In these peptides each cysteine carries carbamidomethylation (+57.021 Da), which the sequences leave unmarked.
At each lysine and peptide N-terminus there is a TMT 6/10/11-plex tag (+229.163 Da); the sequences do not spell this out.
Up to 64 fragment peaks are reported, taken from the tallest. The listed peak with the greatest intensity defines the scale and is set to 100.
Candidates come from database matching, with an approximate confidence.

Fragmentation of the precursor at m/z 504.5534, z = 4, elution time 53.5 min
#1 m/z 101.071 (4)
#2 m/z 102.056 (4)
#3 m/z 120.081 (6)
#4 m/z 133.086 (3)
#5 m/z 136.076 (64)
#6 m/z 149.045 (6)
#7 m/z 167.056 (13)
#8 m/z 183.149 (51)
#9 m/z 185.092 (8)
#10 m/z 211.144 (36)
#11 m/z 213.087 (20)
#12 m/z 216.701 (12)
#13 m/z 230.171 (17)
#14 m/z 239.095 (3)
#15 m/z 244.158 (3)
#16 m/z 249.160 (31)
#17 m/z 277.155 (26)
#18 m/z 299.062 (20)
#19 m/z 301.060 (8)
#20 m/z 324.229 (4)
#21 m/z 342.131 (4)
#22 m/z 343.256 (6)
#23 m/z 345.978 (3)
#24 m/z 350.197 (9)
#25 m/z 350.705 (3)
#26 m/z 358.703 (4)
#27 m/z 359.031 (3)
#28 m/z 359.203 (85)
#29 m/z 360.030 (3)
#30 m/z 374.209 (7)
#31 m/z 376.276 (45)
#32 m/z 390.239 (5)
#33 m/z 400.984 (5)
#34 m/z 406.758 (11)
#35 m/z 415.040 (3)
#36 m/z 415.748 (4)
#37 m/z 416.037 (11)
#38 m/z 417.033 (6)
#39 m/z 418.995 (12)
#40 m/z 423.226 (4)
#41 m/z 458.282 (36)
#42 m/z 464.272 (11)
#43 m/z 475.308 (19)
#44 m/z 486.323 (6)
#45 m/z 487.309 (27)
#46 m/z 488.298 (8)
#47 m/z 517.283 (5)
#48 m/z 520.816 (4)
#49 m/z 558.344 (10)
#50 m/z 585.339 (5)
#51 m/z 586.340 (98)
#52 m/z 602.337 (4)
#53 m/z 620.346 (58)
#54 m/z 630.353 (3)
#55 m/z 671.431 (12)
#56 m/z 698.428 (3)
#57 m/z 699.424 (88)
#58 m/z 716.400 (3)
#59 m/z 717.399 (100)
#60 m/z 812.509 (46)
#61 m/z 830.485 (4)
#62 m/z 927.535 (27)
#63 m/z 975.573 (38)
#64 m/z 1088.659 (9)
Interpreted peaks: 101.071 immonium Q, 102.056 immonium E, 136.076 immonium Y, 183.149 internal IP-CO, 185.092 internal PD-CO, 211.144 internal IP, 213.087 internal PD, 230.171 whole tag, 244.158 y2-H2O²⁺, 249.160 internal IY-CO, 277.155 internal IY, 324.229 internal IPL, 342.131 internal PDE, 343.256 b1, 350.197 y4-H2O²⁺, 359.203 y4²⁺, 374.209 internal YIP, 376.276 y1, 390.239 internal LIY, 415.748 y5²⁺, 423.226 internal PLPD, 458.282 b2, 464.272 y6²⁺, 487.309 y2-H2O, 488.298 y2-NH3, 520.816 y7²⁺, 558.344 a3, 586.340 b3, 602.337 y3-H2O, 620.346 y3, 671.431 a4, 699.424 b4, 717.399 y4, 812.509 b5, 830.485 y5, 927.535 y6, 975.573 b6, 1088.659 b7
Top candidate: LDQLIYIPLPDEK (99%)
Theoretical neutral mass: 2014.1756 Da; Mass error: +4.4 ppm; Intensity explained: 85%; Measured neutral mass: 2014.184 Da; Order not shown by the fragments: D11-E12

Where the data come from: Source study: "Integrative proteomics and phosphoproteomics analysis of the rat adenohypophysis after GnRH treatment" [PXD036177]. The sample was sourced from Rattus norvegicus. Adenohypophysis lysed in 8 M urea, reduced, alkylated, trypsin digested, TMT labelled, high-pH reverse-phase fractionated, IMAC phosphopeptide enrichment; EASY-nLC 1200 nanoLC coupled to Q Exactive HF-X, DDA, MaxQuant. The sample: material: adenohypophysis; multiplexed conditions: negative control and GnRH (gonadorelin) treated. The proteins underwent trypsin digestion. The method of fragmentation was HCD.